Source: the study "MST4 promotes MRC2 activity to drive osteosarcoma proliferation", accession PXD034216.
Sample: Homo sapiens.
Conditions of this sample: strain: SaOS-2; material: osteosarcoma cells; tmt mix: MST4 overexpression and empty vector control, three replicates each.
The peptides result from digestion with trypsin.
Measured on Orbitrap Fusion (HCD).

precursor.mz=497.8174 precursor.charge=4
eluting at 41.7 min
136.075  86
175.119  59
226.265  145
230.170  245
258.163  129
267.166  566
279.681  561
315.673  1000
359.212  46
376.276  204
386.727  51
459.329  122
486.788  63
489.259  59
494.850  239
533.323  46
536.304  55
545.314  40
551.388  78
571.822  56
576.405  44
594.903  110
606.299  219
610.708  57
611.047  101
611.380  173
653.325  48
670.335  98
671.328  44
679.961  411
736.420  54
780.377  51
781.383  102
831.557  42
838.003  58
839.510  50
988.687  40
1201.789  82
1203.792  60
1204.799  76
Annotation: whole tag = 230.170, b2^2+ = 258.163, b3^2+ = 315.673, b1 = 359.212, y1 = 376.276, y4^2+ = 459.329, y5^2+ = 494.850, b8^2+ = 536.304, y6^2+ = 551.388, b9^2+ = 571.822, y7^2+ = 594.903, b4-NH3 = 670.335, y9^2+ = 679.961, y5 = 988.687
Potential peptides:
1. [TMT6plex]-ERN[Deamidated]GLSLAALK[TMT6plex]K[TMT6plex]	very high, 99%
Modified residues: a TMT 6/10/11-plex tag on the N-terminus, deamidation on N3, a TMT 6/10/11-plex tag on K11 and a TMT 6/10/11-plex tag on K12
Molecular formula: C80[13C]12H161N20[15N]3O24
Precursor mass error: +0.3 ppm
Intensity explained: 49%
From protein: Histone H1.5 (H1-5, P16401)
Protein positions: 56-67
Species: Homo sapiens
Observed mass: 1987.240 Da
Residues the ladder does not order: G4-L5, L10-K11